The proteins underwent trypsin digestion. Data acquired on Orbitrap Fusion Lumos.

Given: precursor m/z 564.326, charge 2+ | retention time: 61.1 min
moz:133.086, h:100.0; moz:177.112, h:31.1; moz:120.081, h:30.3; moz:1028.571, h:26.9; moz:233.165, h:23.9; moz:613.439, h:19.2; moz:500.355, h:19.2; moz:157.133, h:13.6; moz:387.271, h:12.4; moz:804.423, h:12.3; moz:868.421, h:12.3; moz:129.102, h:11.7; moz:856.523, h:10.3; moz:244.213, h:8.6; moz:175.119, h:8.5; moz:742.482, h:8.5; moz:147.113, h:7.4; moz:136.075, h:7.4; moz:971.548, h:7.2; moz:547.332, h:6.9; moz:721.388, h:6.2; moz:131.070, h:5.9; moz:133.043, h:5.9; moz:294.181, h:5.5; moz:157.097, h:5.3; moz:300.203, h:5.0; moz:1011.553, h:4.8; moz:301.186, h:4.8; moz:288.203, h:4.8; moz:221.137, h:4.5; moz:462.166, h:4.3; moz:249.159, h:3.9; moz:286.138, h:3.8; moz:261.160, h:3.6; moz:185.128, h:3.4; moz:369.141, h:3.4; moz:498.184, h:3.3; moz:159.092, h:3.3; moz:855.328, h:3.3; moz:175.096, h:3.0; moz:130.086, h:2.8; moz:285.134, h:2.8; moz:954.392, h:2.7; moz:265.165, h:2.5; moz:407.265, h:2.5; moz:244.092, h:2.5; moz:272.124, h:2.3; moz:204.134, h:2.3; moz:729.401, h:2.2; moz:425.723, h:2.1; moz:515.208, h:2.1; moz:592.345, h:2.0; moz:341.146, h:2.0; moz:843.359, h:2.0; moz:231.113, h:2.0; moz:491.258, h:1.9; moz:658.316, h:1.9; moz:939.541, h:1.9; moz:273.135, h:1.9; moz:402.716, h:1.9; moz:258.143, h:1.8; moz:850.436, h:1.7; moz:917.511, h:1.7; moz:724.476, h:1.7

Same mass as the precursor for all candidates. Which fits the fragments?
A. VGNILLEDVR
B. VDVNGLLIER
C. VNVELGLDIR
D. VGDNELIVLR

It's D: VGDNELIVLR.

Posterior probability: 0.99
What each peak is: 1028.571 is y9, 613.439 is y5, 500.355 is y4, 387.271 is y3, 129.102 is a2, 856.523 is y7, 175.119 is y1, 742.482 is y6, 971.548 is y8, 157.097 is b2, 1011.553 is y9-NH3, 288.203 is y2, 369.141 is b4-NH3, 498.184 is b5-NH3, 272.124 is b3, 515.208 is b5, 724.476 is y6-H2O
Looks chimeric with: FIM(+15.99)ENALFK (2+, m/z 564.79): 147.113 is y1, 261.160 is b2, 294.181 is y2, 407.265 is y3, 592.345 is y5, 721.388 is y6, 868.421 is y7